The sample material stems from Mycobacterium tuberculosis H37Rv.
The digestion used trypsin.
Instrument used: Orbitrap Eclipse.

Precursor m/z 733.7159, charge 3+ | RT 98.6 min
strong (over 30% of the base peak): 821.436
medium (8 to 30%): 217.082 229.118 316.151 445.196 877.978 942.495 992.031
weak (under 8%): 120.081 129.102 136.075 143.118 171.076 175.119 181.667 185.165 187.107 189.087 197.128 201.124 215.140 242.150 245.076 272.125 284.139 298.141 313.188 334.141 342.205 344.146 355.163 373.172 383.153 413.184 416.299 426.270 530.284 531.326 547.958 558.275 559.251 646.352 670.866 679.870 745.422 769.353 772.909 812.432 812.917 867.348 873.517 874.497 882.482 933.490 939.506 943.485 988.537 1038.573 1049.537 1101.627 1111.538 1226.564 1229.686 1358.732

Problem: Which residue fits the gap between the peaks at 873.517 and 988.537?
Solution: Gap 115.020: aspartate (D), residue mass 115.027.

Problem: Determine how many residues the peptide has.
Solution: Its length is 18 residues.

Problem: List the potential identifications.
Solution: TDVELPWEQLDKVDDLKR
Confidence: 0.99

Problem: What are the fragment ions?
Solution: 175.119 = y1, 189.087 = a2, 201.124 = int VE-28, 217.082 = b2, 229.118 = int VE, 242.150 = int QL, 284.139 = int PW, 298.141 = b3-18, 316.151 = b3, 342.205 = int VEL, 344.146 = int DVE, 413.184 = int PWE, 416.299 = y3, 445.196 = b4, 530.284 = a5, 531.326 = y4, 558.275 = b5, 646.352 = y5, 670.866 = y11-18^2+, 679.870 = y11^2+, 745.422 = y6, 769.353 = int PWEQLD, 772.909 = y12^2+, 812.432 = y13-18^2+, 812.917 = y13-17^2+, 821.436 = y13^2+, 873.517 = y7, 877.978 = y14^2+, 933.490 = y15-18^2+, 942.495 = y15^2+, 988.537 = y8, 992.031 = y16^2+, 1049.537 = y17^2+, 1101.627 = y9, 1229.686 = y10, 1358.732 = y11